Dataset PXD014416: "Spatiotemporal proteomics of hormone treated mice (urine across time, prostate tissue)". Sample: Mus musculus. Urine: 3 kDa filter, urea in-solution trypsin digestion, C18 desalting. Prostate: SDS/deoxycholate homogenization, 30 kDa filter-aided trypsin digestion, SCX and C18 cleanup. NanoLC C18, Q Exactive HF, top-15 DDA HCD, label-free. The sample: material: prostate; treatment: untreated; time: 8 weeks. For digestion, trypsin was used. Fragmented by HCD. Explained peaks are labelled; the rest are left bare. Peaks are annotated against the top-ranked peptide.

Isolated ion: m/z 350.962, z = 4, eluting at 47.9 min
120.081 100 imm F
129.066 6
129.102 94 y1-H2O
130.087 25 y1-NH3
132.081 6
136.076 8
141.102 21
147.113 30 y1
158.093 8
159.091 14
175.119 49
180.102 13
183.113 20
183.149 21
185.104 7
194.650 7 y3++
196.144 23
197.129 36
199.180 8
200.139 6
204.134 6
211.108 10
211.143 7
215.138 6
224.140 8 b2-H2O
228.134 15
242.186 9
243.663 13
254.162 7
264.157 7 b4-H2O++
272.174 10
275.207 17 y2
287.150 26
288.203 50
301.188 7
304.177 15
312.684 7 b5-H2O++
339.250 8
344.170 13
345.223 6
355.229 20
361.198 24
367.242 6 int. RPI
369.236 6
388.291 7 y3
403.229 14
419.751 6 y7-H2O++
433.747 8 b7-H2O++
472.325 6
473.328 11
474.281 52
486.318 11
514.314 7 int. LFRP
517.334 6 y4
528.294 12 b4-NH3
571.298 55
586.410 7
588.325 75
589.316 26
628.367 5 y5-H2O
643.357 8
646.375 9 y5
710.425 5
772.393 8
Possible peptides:
1) QLFRPIEELKK, 99%
PTMs: none
Elemental formula: C65H109N17O17
Theoretical neutral mass: 1399.8187 Da
Cleavages seen: 5 of 10
Measured neutral mass: 1399.819 Da